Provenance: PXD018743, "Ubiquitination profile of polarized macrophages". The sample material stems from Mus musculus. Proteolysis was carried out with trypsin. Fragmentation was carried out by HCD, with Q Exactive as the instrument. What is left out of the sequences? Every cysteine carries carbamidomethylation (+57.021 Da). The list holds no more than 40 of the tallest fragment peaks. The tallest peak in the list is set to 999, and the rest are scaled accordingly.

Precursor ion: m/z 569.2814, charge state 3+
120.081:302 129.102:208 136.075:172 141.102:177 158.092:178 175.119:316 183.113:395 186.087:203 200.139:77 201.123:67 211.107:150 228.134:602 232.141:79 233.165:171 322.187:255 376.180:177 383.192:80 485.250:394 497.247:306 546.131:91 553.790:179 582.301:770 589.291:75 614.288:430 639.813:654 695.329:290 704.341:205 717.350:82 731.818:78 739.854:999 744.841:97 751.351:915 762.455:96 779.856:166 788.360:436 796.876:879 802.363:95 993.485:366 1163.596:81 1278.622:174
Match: INAEDGLK(gg)HEYFR
Match confidence: 99%
Modified residues: a diglycine remnant of ubiquitin on K8 | Chemical formula: C75H112N22O24 | Monoisotopic mass: 1704.8220 Da | Bonds covered: 12 of 12 | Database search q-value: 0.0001 | Source protein: Cyclin-dependent kinase 11B (Cdk11b, P24788) | Residues: 701-713 | Organism: Mus musculus | Residues whose order the peaks leave open: none
Explained peaks:
120.081 302 F immonium
129.102 208 ?
136.075 172 Y immonium
141.102 177 ?
158.092 178 y1-NH3
175.119 316 y1
183.113 395 ?
186.087 203 int. NA
200.139 77 a2
201.123 67 ?
211.107 150 b2-NH3
228.134 602 b2
232.141 79 ?
233.165 171 ?
322.187 255 y2
376.180 177 y5²⁺
383.192 80 ?
485.250 394 y3
497.247 306 y6²⁺
546.131 91 ?
553.790 179 y7²⁺
582.301 770 y8²⁺
589.291 75 ?
614.288 430 y4
639.813 654 y9²⁺
695.329 290 b7-H2O
704.341 205 y10²⁺
717.350 82 ?
731.818 78 ?
739.854 999 y11²⁺
744.841 97 ?
751.351 915 y5
762.455 96 ?
779.856 166 ?
788.360 436 y12-NH3²⁺
796.876 879 y12²⁺
802.363 95 ?
993.485 366 y6
1163.596 81 y8
1278.622 174 y9